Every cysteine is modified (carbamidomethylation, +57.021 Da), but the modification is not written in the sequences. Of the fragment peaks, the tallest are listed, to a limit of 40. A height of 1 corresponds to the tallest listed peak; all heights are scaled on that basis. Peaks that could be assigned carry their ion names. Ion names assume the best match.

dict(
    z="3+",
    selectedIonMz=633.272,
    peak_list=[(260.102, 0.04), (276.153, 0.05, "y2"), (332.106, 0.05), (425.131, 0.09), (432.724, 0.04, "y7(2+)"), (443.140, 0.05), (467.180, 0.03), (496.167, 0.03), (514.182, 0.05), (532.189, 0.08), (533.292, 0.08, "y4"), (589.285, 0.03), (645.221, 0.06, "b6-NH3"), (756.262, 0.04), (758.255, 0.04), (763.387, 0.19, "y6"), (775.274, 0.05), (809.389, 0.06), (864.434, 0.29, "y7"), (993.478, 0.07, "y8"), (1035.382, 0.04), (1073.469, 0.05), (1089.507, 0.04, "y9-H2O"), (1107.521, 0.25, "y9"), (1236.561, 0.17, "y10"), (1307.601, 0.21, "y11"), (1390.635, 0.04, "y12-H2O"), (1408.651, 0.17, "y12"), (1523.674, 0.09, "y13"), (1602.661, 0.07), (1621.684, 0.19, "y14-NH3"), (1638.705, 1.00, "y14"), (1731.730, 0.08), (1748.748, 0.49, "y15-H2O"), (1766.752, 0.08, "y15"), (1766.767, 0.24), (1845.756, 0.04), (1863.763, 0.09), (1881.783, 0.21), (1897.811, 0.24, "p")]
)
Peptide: MQN[+0.9840]DTAENETTEKEEK
Estimated confidence: very likely
Formula: C74H120N20O36S
Monoisotopic mass: 1896.7895 Da
Explained intensity: 72%
Cleavages seen: 12 of 15
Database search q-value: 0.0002
From protein: Caldesmon (CALD1, Q05682)
Organism: Homo sapiens

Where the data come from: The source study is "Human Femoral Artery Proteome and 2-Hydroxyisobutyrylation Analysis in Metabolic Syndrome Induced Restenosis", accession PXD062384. organism=Homo sapiens. Protease used: trypsin. The spectra were recorded on timsTOF Pro. The peak lists were processed by MaxQuant, which moves fragments of known charge to their 1+ m/z.